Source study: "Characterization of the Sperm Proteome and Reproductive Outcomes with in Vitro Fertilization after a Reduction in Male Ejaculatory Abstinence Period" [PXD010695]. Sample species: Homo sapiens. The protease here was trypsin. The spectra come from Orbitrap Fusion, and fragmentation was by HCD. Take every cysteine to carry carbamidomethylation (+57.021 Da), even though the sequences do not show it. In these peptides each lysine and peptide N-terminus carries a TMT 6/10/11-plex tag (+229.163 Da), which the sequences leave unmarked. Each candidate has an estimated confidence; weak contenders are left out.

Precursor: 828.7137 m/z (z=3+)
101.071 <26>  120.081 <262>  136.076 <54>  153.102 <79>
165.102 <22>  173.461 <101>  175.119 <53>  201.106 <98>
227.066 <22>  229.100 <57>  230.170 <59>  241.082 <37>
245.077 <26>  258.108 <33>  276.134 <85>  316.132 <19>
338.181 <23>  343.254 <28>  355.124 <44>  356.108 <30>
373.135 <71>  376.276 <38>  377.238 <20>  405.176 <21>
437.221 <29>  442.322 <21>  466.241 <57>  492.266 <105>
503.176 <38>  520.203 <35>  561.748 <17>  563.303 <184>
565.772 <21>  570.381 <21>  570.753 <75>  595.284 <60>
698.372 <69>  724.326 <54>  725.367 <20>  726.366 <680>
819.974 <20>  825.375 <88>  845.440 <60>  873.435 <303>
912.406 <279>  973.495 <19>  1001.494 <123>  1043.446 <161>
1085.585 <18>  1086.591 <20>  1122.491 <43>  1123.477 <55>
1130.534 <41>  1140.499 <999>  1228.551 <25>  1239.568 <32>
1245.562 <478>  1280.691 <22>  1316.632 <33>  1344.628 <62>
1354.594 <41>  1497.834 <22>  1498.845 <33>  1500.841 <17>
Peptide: FDAYFQEDVPMSTEEQYR
Conf.: 0.99
Also possible: none in contention
PTMs: only the fixed ones; Elemental formula: C108[13C]4H159N24[15N]O37S; Calculated monoisotopic mass: 2483.1154 Da; Error: +1.6 ppm; Explained intensity: 89%; Backbone bonds with an ion: 17 of 17; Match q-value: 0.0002; Protein match: EF-hand domain-containing protein 1 (EFHC1, Q5JVL4); Precursor neutral mass: 2483.119 Da; Order not fixed by the main ion series: none
Fragment annotation:
- y1, 175.119
- y2, 338.181
- y3, 466.241
- y4, 595.284
- y5, 724.326
- y6, 825.375
- y7, 912.406
- y8, 1043.446
- y9, 1140.499
- y9++, 570.753
- y10, 1239.568
- y11, 1354.594
- b1, 377.238
- b2, 492.266
- b3, 563.303
- b4, 726.366
- b5, 873.435
- b6, 1001.494
- b7, 1130.534
- b8, 1245.562
- b9, 1344.628
- y9-H2O, 1122.491
- y9-NH3, 1123.477
- y9-H2O++, 561.748
- a4, 698.372
- a5, 845.440
- a6, 973.495
- a9, 1316.632
- internal PM-CO, 201.106
- internal ED-H2O, 227.066
- internal PM, 229.100
- internal ED, 245.077
- internal QE, 258.108
- internal FQ, 276.134
- internal PMS, 316.132
- internal QED-H2O, 355.124
- internal QED, 373.135
- internal FQE, 405.176
- internal FQED, 520.203
- Q immonium, 101.071
- F immonium, 120.081
- Y immonium, 136.076
- whole tag, 230.170